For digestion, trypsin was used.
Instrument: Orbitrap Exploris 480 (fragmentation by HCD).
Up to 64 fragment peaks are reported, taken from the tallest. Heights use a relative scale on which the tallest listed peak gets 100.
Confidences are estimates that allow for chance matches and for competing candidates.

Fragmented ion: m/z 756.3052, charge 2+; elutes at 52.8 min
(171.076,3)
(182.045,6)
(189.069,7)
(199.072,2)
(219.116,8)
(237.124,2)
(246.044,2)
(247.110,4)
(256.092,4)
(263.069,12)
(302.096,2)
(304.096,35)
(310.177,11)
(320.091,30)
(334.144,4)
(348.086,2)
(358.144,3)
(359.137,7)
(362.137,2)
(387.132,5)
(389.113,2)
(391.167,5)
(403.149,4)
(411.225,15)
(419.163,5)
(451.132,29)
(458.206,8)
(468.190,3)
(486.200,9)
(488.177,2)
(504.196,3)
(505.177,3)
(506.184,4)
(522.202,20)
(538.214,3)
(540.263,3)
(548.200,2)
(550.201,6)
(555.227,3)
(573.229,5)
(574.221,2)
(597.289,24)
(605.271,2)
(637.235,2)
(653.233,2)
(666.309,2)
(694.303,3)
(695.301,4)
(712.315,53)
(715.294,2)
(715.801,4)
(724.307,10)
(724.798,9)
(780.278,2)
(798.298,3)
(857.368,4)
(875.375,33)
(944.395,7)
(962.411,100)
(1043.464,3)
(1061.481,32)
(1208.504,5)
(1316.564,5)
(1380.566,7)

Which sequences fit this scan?
MGDM(ox)VSYN(deam)GETYK
How sure: very high, 99%
Not ruled out: none close

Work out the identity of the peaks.
189.07 b2, 219.12 int M(ox)V-28, 247.11 int M(ox)V, 263.07 int DM(ox), 302.10 int N(deam)GE, 304.10 b3, 310.18 y2, 320.09 int GDM(ox), 334.14 int M(ox)VS, 362.14 int DM(ox)V, 387.13 b4-64, 403.15 int N(deam)GET, 411.23 y3, 419.16 int GDM(ox)V, 451.13 b4, 486.20 b5-64, 522.20 a5, 540.26 y4, 550.20 b5, 597.29 y5, 637.24 b6, 694.30 y6-18, 712.32 y6, 724.31 precursor-64^2, 857.37 y7-18, 875.38 y7, 944.40 y8-18, 962.41 y8, 1043.46 y9-18, 1061.48 y9, 1208.50 y10, 1316.56 y12-64, 1380.57 y12

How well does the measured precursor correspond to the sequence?
Since the calculated m/z is 756.3051, the error works out to +0.2 ppm.

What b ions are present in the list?
b2, b3, b4, b5 and b6.